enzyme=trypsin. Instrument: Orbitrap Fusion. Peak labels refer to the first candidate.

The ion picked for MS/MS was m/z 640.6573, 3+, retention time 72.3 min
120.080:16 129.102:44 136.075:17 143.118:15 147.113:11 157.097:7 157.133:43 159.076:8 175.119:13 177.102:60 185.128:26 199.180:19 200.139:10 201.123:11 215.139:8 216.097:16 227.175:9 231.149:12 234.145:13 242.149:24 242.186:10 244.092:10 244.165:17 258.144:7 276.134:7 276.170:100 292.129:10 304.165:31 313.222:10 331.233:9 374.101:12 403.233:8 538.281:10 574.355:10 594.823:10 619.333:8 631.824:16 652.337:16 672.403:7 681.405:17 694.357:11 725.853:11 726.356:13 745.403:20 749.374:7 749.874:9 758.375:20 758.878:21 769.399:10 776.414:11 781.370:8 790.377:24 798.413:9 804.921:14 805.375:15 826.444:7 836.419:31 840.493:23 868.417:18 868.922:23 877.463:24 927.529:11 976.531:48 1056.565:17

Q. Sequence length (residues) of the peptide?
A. 18 residues.

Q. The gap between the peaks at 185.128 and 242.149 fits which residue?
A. A residue mass of 57.021, that of glycine (G), matches the observed gap of 57.021.

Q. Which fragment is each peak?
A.
- 175.119: y1
- 745.403: y7
- 538.281: y10²⁺
- 594.823: y11²⁺
- 652.337: y12²⁺
- 725.853: y13²⁺
- 790.377: y14²⁺
- 868.417: y16²⁺
- 185.128: b2
- 242.149: b3
- 681.405: y7-CH4SO
- 758.375: y14-CH4SO²⁺
- 781.370: y14-H2O²⁺
- 836.419: y16-CH4SO²⁺
- 157.133: a2
- 726.356: y13²⁺ isotope
- 758.878: y14-CH4SO²⁺ isotope
- 868.922: y16²⁺ isotope

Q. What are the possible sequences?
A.
1. ALGVEM[Oxidation]DLSDKPM[Oxidation]GLGVR, 99%

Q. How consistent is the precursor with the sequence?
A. From the calculated m/z, 640.6570, an error of +0.4 ppm follows.

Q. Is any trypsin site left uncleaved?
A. None present.

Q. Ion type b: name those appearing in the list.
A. b2 and b3.